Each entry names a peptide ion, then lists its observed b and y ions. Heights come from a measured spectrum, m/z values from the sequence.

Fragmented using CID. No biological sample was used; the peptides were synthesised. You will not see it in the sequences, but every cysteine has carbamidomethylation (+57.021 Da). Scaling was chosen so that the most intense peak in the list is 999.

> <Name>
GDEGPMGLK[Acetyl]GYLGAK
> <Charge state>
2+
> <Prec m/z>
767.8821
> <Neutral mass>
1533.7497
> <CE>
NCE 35
# Peak m/z	rel_int	assignment
275.171	170	y3
359.120	20	b4
388.255	170	y4
456.173	20	b5
474.779	10	y9^2
492.726	20	b10^2
540.299	20	y10^2
551.319	140	y5
587.213	150	b6
588.826	629	y11^2
608.340	999	y6
617.337	649	y12^2
644.234	50	b7
681.858	290	y13^2
739.371	170	y14^2
757.319	170	b8
778.446	629	y7
891.530	260	y8
927.424	430	b9
948.551	969	y9
984.445	60	b10
1079.592	70	y10
1147.509	150	b11
1176.645	210	y11
1233.666	100	y12
1260.593	280	b12
1317.614	60	b13
1388.651	130	b14

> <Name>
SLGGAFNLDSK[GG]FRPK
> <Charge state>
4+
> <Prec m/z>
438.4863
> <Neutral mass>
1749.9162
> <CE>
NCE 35
# Peak m/z	rel_int	assignment
201.123	70	b2
368.877	20	y8^3
386.203	20	b5
406.891	30	y9^3
455.914	10	y10^3
479.593	50	y11^3
496.270	170	y7^2
498.600	20	y12^3
517.607	999	y13^3
533.272	10	b6
552.812	70	y8^2
555.302	10	y14^3
609.833	60	y9^2
647.315	20	b7
683.367	90	y10^2
718.886	20	y11^2

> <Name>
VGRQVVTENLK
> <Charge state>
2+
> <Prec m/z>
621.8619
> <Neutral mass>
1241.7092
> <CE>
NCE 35
# Peak m/z	rel_int	assignment
260.197	190	y2
270.666	20	b5^2
313.198	200	b3
374.240	460	y3
435.246	50	b8^2
441.257	110	b4
465.766	10	y8^2
492.267	370	b9^2
503.282	160	y4
540.325	440	b5
543.817	90	y9^2
548.809	200	b10^2
572.328	60	y10^2
604.330	859	y5
639.394	999	b6
703.398	250	y6
740.441	300	b7
802.467	100	y7
869.484	939	b8
930.525	170	y8
983.527	899	b9
1096.611	959	b10

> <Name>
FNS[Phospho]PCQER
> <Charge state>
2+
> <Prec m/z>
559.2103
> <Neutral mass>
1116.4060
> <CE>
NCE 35
# Peak m/z	rel_int	assignment
175.119	110	y1
262.119	440	b2
304.162	250	y2
345.155	150	y5^2
429.117	500	b3
432.220	220	y3
485.676	220	y7^2
526.170	130	b4
592.251	120	y4
686.200	60	b5
689.304	999	y5
814.259	70	b6
856.302	350	y6
943.302	50	b7
970.345	40	y7

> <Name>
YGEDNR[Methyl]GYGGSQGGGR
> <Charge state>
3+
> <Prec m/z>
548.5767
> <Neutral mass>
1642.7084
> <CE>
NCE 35
# Peak m/z	rel_int	assignment
221.092	190	b2
232.140	10	y2
237.625	10	y5^2
281.141	20	y6^2
289.162	40	y3
309.651	20	y7^2
338.162	20	y8^2
346.183	220	y4
350.135	120	b3
375.164	20	b6^2
403.675	90	b7^2
419.694	30	y9^2
448.204	20	y10^2
465.162	100	b4
474.242	120	y5
485.207	100	b8^2
513.717	140	b9^2
533.263	190	y11^2
561.274	50	y6
579.205	30	b5
585.744	50	b11^2
590.284	400	y12^2
618.295	90	y7
647.798	509	y13^2
649.773	60	b12^2
675.317	210	y8
678.284	30	b13^2
706.795	30	b14^2
712.319	310	y14^2
735.306	90	b15^2
740.830	999	y15^2
749.321	40	b6
806.343	30	b7
838.380	20	y9
969.406	30	b8
1026.427	10	b9
1083.449	10	b10

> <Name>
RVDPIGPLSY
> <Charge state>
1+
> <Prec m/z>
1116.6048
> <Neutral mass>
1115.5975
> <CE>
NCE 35
# Peak m/z	rel_int	assignment
371.204	999	b3
479.250	20	y4
536.271	60	y5
581.341	40	b5
638.362	60	b6
746.408	210	y7
848.499	30	b8
861.435	20	y8
935.531	250	b9

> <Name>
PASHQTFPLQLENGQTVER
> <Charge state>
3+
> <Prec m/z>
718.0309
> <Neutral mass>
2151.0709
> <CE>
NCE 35
# Peak m/z	rel_int	assignment
256.129	44	b3
304.162	133	y2
311.651	44	b6^2
316.672	44	y5^2
345.182	22	y6^2
385.185	89	b7^2
393.188	67	b4
402.204	44	y7^2
403.230	89	y3
433.711	89	b8^2
466.725	89	y8^2
490.253	244	b9^2
504.278	311	y4
521.247	111	b5
523.267	200	y9^2
554.283	955	b10^2
587.297	311	y10^2
610.825	733	b11^2
622.294	111	b6
632.336	200	y5
643.839	644	y11^2
675.346	999	b12^2
689.358	666	y6
692.365	688	y12^2
732.367	222	b13^2
760.878	178	b14^2
765.899	133	y13^2
769.363	666	b7
803.401	621	y7
816.423	178	y14^2
824.908	67	b15^2
866.416	111	b8
875.431	133	b16^2
880.452	155	y15^2
924.966	244	b17^2
932.443	644	y8
948.982	111	y16^2
979.500	333	b9
989.487	200	b18^2
992.498	111	y17^2
1028.016	89	y18^2
1045.527	355	y9
1107.558	200	b10
1173.586	111	y10
1220.642	67	b11

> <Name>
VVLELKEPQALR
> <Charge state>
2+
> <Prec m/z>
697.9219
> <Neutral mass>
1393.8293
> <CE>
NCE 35
# Peak m/z	rel_int	assignment
199.144	10	b2
288.203	10	y2
312.228	80	b3
341.729	80	b6^2
359.240	20	y3
421.248	20	y7^2
441.271	210	b4
477.790	110	y8^2
487.299	20	y4
542.311	80	y9^2
554.355	160	b5
584.352	999	y5
598.854	769	y10^2
648.388	120	y11^2
682.450	60	b6
713.394	809	y6
811.492	360	b7
841.489	759	y7
954.573	440	y8
1083.616	170	y9
1107.641	20	b10
1196.700	110	y10
1220.725	50	b11

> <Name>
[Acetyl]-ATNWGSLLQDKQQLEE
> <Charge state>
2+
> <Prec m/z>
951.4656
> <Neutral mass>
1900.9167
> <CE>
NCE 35
# Peak m/z	rel_int	assignment
277.103	10	y2
329.146	20	b3
390.187	50	y3
509.246	10	y8^2
515.225	80	b4
518.246	40	y4
572.246	60	b5
628.817	40	b11^2
646.304	30	y5
659.278	30	b6
665.846	30	y11^2
692.846	40	b12^2
694.357	10	y12^2
756.876	440	b13^2
772.362	100	b7
774.399	60	y6
787.396	50	y13^2
813.418	999	b14^2
844.418	60	y14^2
877.939	569	b15^2
885.446	190	b8
889.426	130	y7
894.942	150	y15^2
1013.505	30	b9
1017.485	120	y8
1128.532	20	b10
1130.569	90	y9
1243.653	30	y10
1256.627	30	b11
1330.685	20	y11
1384.686	100	b12
1387.706	40	y12
1512.744	150	b13
1573.786	10	y13
1625.828	160	b14

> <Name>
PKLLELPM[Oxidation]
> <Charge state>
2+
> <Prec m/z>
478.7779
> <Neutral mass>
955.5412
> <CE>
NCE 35
# Peak m/z	rel_int	assignment
166.053	90	y1
226.155	90	b2
263.106	999	y2
339.239	70	b3
376.190	450	y3
396.255	30	b7^2
452.323	180	b4
505.233	60	y4
581.366	370	b5
618.317	30	y5
694.450	839	b6
731.401	100	y6
791.503	70	b7
859.496	20	y7